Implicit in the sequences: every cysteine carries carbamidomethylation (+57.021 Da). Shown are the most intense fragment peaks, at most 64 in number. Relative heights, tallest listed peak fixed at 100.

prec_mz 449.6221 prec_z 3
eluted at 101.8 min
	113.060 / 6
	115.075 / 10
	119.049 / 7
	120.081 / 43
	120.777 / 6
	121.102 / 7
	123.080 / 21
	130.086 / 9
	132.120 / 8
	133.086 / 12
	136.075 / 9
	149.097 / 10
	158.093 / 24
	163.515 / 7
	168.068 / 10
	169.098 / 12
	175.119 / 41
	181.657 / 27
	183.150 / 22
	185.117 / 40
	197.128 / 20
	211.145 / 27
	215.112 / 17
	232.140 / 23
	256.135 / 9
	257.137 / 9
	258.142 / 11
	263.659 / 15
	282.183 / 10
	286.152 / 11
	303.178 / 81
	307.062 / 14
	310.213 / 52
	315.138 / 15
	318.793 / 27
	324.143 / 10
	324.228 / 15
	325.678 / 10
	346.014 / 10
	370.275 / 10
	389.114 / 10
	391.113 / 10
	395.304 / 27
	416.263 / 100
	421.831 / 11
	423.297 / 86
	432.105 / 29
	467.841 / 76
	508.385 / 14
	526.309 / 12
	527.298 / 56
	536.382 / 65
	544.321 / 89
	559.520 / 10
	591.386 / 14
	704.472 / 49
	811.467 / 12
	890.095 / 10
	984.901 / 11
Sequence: LPLVLPAVQIAGR
Certainty: confident
Runners-up: -
Modifications: none
Calculated monoisotopic mass: 1345.8446 Da
Mass error: -0.1 ppm
Protein's organism: Mycobacterium tuberculosis
Observed mass: 1345.844 Da
What each peak is: 158.093 y_1-NH3, 169.098 internal PA, 175.119 y_1, 183.150 a_2, 211.145 b_2, 215.112 y_2-NH3, 232.140 y_2, 282.183 internal LPA, 286.152 y_3-NH3, 303.178 y_3, 310.213 internal PLV, 324.228 b_3, 395.304 a_4, 416.263 y_4, 423.297 b_4, 508.385 a_5, 527.298 y_5-NH3, 536.382 b_5, 544.321 y_5, 591.386 internal PLVLPA, 704.472 b_7

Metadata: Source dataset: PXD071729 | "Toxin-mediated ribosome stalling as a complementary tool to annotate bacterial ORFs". The specimen is from Mycobacterium tuberculosis H37Rv. enzyme=trypsin. The mass spectrometer was Orbitrap Eclipse.